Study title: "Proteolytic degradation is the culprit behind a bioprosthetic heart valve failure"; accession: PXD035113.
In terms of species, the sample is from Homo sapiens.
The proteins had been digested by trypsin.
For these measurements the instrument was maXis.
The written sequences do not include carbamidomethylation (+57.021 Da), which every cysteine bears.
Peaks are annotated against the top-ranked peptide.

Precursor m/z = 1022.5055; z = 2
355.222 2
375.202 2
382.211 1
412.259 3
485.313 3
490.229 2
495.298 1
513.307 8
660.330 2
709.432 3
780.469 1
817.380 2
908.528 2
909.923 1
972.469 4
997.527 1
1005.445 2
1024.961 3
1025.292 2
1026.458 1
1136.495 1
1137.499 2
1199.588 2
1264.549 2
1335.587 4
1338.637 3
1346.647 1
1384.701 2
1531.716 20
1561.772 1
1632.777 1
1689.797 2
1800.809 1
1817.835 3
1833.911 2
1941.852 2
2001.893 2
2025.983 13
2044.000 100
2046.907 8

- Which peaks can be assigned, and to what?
  y3 at 375.202 | y4 at 490.229 | y6 at 660.330 | y9 at 1005.445 | y10 at 1136.495 | y11 at 1264.549 | y12 at 1335.587 | y14 at 1531.716 | y15 at 1632.777 | y16 at 1689.797 | y17 at 1817.835 | b4 at 412.259 | b5 at 513.307 | b7 at 709.432 | b8 at 780.469 | b9 at 908.528 | b13 at 1384.701 | y17-NH3 at 1800.809 | b5-H2O at 495.298 | a5 at 485.313

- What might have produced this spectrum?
  LLQGTPVAQMTEDAVDAER, secure